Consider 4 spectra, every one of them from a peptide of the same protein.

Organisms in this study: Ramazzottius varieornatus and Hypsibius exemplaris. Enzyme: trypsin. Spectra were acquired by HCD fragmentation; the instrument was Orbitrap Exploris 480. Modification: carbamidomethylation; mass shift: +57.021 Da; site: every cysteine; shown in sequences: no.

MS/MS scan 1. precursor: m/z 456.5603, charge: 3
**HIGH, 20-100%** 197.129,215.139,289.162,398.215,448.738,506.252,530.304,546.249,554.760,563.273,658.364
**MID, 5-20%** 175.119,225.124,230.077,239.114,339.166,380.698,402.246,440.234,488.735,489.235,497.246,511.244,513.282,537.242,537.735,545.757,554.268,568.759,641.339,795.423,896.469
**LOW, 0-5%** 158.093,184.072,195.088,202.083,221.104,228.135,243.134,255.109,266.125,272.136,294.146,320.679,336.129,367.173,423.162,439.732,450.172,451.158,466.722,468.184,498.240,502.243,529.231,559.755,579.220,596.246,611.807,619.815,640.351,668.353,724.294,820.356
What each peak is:
175.119  y1 +R
289.162  y2 +N
402.246  y3 +L
530.304  y4 +Q
658.364  y5 +Q
795.423  y6 +H
398.215  y6^2+
896.469  y7 +T
448.738  y7^2+
506.252  y8^2+ +D
563.273  y9^2+ +N
619.815  y10^2+ +L
243.134  b2 +EL
158.093  y1-NH3
272.136  y2-NH3
513.282  y4-NH3
641.339  y5-NH3
439.732  y7-H2O^2+
497.246  y8-H2O^2+
554.268  y9-H2O^2+
554.760  y9-NH3^2+
225.124  b2-H2O
339.166  b3-H2O
820.356  b7-H2O
215.139  a2
202.083  internal ND-CO
221.104  internal TH-H2O
228.135  internal LN
230.077  internal ND
239.114  internal TH
266.125  internal HQ
367.173  internal THQ
468.184  internal NDTH
Top candidate: ELNDTHQQLNR
Assignment confidence: 99%
Runners-up: none

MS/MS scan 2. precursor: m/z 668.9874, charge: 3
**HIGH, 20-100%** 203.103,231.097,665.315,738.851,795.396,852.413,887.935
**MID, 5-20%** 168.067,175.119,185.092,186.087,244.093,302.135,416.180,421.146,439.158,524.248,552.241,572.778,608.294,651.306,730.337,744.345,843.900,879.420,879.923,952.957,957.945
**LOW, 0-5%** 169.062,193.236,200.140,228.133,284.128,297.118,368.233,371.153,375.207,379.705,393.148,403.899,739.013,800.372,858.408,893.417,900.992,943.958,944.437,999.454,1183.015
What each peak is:
175.119  y1 +R
379.705  y6^2+
572.778  y9^2+ +QEE
608.294  y10^2+ +A
665.315  y11^2+ +N
738.851  y12^2+ +F
795.396  y13^2+ +L
852.413  y14^2+ +N
887.935  y15^2+ +A
231.097  b2 +TE
302.135  b3 +A
416.180  b4 +N
999.454  y8-NH3
730.337  y12-NH3^2+
843.900  y14-NH3^2+
879.420  y15-NH3^2+
284.128  b3-H2O
203.103  a2
186.087  internal AN
200.140  internal NL-CO
228.133  internal NL
244.093  internal EN
879.923  y15-NH3^2+ iso1
Top candidate: TEANLFNAQEENRANQR
Assignment confidence: 99%
Runners-up: none

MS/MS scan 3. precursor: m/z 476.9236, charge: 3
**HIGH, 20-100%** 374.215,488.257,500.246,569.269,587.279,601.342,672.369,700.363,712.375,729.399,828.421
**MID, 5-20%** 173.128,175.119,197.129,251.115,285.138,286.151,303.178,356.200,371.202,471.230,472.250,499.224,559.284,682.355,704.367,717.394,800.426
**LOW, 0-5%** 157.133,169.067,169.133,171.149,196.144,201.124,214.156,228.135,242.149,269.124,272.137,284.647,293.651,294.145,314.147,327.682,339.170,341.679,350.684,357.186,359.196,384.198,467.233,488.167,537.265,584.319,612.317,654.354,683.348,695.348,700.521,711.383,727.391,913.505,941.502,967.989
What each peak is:
175.119  y1 +R
303.178  y2 +Q
374.215  y3 +A
488.257  y4 +N
601.342  y5 +I
729.399  y6 +Q
272.137  b2 +RD
371.202  b3 +V
500.246  b4 +E
587.279  b5 +S
294.145  b5^2+
700.363  b6 +L
350.684  b6^2+
828.421  b7 +Q
941.502  b8 +I
286.151  y2-NH3
357.186  y3-NH3
471.230  y4-NH3
584.319  y5-NH3
712.375  y6-NH3
569.269  b5-H2O
285.138  b5-H2O^2+
682.355  b6-H2O
341.679  b6-H2O^2+
472.250  a4
559.284  a5
672.369  a6
800.426  a7
913.505  a8
173.128  internal SL-CO
201.124  internal SL
214.156  internal LQ-CO
228.135  internal IN
242.149  internal LQ
314.147  internal NAQ
Top candidate: RDVESLQINAQR
Assignment confidence: 99%
Runners-up: none

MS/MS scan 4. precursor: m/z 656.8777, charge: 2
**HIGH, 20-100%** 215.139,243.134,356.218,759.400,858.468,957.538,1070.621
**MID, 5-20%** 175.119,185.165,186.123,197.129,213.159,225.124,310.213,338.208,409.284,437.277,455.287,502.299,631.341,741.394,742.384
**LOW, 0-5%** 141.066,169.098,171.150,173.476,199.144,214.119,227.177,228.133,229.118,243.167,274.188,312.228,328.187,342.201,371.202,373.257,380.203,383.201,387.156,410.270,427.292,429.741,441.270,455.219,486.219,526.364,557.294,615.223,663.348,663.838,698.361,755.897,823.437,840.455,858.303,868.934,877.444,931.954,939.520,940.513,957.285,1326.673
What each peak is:
175.119  y1 +R
274.188  y2 +V
373.257  y3 +V
502.299  y4 +E
631.341  y5 +E
759.400  y6 +Q
380.203  y6^2+
858.468  y7 +V
429.741  y7^2+
957.538  y8 +V
1070.621  y9 +I
243.134  b2 +EL
356.218  b3 +I
455.287  b4 +V
741.394  y6-H2O
371.202  y6-H2O^2+
840.455  y7-H2O
939.520  y8-H2O
225.124  b2-H2O
338.208  b3-H2O
437.277  b4-H2O
215.139  a2
427.292  a4
171.150  internal VV-CO
185.165  internal IV-CO
199.144  internal VV
213.159  internal IV
227.177  internal LI
228.133  internal VQ
229.118  internal EV
312.228  internal IVV
328.187  internal EVV
486.219  internal VQEE
Top candidate: ELIVVQEEVVR
Assignment confidence: 99%
Runners-up: none

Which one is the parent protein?
Uncharacterized protein (RvY_04649, A0A1D1UZ04, Ramazzottius varieornatus).

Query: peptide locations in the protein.
TEANLFNAQEENRANQR (222-238), RDVESLQINAQR (290-301), ELNDTHQQLNR (396-406), ELIVVQEEVVR (434-444).

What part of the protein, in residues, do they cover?
Coverage by residue: 51 of 472 (11%).